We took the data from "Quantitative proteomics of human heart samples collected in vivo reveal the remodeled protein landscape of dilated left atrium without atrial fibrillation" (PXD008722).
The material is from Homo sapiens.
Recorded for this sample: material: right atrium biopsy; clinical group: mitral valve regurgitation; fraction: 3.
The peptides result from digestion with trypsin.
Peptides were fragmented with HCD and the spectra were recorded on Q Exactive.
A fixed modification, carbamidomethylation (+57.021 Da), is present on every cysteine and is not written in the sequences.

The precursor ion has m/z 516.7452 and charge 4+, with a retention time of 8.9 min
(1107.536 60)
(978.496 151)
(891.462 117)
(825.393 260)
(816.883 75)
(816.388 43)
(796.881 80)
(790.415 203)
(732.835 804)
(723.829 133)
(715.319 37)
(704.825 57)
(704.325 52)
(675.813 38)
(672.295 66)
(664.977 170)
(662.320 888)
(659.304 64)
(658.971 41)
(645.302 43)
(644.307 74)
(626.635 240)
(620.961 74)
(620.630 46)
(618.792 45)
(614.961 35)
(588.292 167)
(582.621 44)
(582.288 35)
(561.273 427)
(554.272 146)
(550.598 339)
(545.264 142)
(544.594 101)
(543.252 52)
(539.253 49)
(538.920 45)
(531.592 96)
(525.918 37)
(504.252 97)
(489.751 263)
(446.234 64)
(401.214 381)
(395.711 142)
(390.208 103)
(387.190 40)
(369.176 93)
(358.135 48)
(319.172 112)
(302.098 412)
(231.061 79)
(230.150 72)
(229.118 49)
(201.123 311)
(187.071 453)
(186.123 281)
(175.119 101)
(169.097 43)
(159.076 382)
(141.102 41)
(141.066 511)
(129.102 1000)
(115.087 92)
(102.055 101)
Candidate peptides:
1) ADDLGKGGNEESTKTGNAGSR (0.99)
Mods: none | Calculated monoisotopic mass: 2062.9516 Da | Precursor mass error: +0.1 ppm | Share of listed intensity explained: 76% | Bond coverage: 19 of 20 | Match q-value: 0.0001 | Protein match: Superoxide dismutase [Cu-Zn] (SOD1, P00441) | Protein's organism: Homo sapiens | Precursor neutral mass: 2062.952 Da
Fragment matches:
- Imm-E, 102.055
- a2, 159.076
- y1, 175.119
- GK internal, 186.123
- b2, 187.071
- DL-CO internal, 201.123
- DL internal, 229.118
- TK internal, 230.150
- DD internal, 231.061
- b3, 302.098
- y3, 319.172
- GGNE internal, 358.135
- y4, 390.208
- y8++, 395.711
- KTGN internal, 401.214
- y9++, 446.234
- y10++, 489.751
- y5, 504.252
- y16+++, 531.592
- y11-H2O++, 545.264
- y17+++, 550.598
- y11++, 554.272
- y6, 561.273
- b6-H2O, 582.288
- y18+++, 588.292
- y12++, 618.792
- y19+++, 626.635
- y7-H2O, 644.307
- y7, 662.320
- y20+++, 664.977
- y13++, 675.813
- y14++, 704.325
- y14++ isotope, 704.825
- y15-H2O++, 723.829
- y15++, 732.835
- y8, 790.415
- y16++, 796.881
- y17-H2O++, 816.388
- y17-NH3++, 816.883
- y17++, 825.393
- y9, 891.462
- y10, 978.496
- y11, 1107.536